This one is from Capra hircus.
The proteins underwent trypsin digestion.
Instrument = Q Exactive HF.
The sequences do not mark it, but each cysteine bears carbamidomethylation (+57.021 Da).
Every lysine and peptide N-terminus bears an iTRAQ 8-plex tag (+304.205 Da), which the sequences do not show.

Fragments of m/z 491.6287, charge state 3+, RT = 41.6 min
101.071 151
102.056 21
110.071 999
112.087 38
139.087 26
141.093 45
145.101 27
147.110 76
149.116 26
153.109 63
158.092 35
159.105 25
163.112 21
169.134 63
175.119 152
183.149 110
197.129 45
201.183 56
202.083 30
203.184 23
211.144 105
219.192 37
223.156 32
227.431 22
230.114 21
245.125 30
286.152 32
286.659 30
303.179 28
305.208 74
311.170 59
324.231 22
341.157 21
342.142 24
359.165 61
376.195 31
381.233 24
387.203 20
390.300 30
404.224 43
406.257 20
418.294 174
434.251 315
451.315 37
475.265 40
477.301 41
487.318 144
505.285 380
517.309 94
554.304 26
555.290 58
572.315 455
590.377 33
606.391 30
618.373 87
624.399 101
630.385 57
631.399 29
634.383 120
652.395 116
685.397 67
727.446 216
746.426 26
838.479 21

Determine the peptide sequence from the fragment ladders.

The precursor sits at m/z 491.6287 with charge 3+, so the neutral mass is 1471.864 Da.

y fragments, read from the C-terminus, starting with one water and one proton (19.018):
y1 175.119: +156.101 = R
y2 303.179: +128.060 = Q
y3 404.224: +101.045 = T
y4 517.309: +113.085 = L/I
y5 630.385: +113.076 = L/I
y6 727.446: +97.061 = P
Step from the final y ion to the whole peptide (MH+): 745.43 = an unread stretch

b ions read from the N-terminal end; the starting point is a proton (1.007):
b1 434.251: +433.244 = E with the terminal +304.21
b2 505.285: +71.034 = A
b3 618.373: +113.088 = L/I
b4 746.426: +128.053 = Q

The matching peptide is EALQPLLTQR; 1471.867 Da is its calculated mass. The ladders do not distinguish L from I.

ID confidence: firm
Peak labels: [(101.071, "Q immonium"), (102.056, "E immonium"), (112.087, "R-NH3 immonium"), (158.092, "y1-NH3"), (175.119, "y1"), (286.152, "y2-NH3"), (303.179, "y2"), (387.203, "y3-NH3"), (404.224, "y3"), (406.257, "a1"), (434.251, "b1"), (477.301, "a2"), (505.285, "b2"), (517.309, "y4"), (590.377, "a3"), (618.373, "b3"), (630.385, "y5"), (727.446, "y6"), (746.426, "b4"), (838.479, "y7-NH3")]